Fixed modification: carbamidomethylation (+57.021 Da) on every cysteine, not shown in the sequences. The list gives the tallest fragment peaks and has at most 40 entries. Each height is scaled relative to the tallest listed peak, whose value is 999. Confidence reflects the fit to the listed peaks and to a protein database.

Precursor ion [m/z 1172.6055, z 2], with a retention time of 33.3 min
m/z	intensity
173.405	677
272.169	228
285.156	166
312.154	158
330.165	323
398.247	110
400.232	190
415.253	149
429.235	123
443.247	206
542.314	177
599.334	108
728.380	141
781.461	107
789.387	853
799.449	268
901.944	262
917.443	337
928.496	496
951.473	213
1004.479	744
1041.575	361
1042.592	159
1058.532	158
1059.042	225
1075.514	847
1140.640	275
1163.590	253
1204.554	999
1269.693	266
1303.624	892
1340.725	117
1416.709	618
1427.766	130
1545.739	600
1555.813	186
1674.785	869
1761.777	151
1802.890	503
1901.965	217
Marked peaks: 272.169 is y2 | 400.232 is y3 | 789.387 is y6 | 917.443 is y7 | 1004.479 is y8 | 1075.514 is y9 | 1204.554 is y10 | 1303.624 is y11 | 1416.709 is y12 | 1545.739 is y13 | 1674.785 is y14 | 1802.890 is y15 | 901.944 is y15++ | 1901.965 is y16 | 951.473 is y16++ | 1058.532 is y18++ | 330.165 is b3 | 443.247 is b4 | 542.314 is b5 | 799.449 is b7 | 928.496 is b8 | 1041.575 is b9 | 1140.640 is b10 | 1269.693 is b11 | 1340.725 is b12 | 1427.766 is b13 | 1555.813 is b14 | 312.154 is b3-H2O | 415.253 is a4 | 1163.590 is precursor-H2O++ | 429.235 is internal DTIV | 1059.042 is y18++ isotope
Best hit: LDTIVKEELVEASQPYEQPR
Match confidence: 99%
Modified residues: none | Theoretical neutral mass: 2343.1958 Da | Error: +0.3 ppm | Share of listed intensity explained: 88% | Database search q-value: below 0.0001 | Protein match: DNA topoisomerase (ATP-hydrolyzing) (gyrA, A0A0D8FTI6) | Taxon: Ferrimicrobium acidiphilum | Residues whose order the peaks leave open: L1-D2, P15-E17, P19-R20

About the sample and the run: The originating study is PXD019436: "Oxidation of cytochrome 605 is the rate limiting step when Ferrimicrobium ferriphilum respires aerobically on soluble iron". Derived from Ferrimicrobium acidiphilum DSM 19497. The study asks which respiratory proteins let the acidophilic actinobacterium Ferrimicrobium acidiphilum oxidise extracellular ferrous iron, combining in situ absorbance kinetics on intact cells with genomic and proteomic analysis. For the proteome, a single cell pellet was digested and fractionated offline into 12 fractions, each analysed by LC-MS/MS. Cells lysed in 1% SDS with sonication, reduced with TCEP, alkylated with iodoacetamide, chloroform-methanol precipitated, trypsin digested, SepPak cleaned, basic reverse phase fractionated into 12 fractions; nano C18 LC on Orbitrap Fusion, DDA HCD. Experimental condition: strain: DSM 19497; material: cells. The peptides come from proteins digested with trypsin. MS2 spectra: HCD, acquired on Orbitrap Fusion.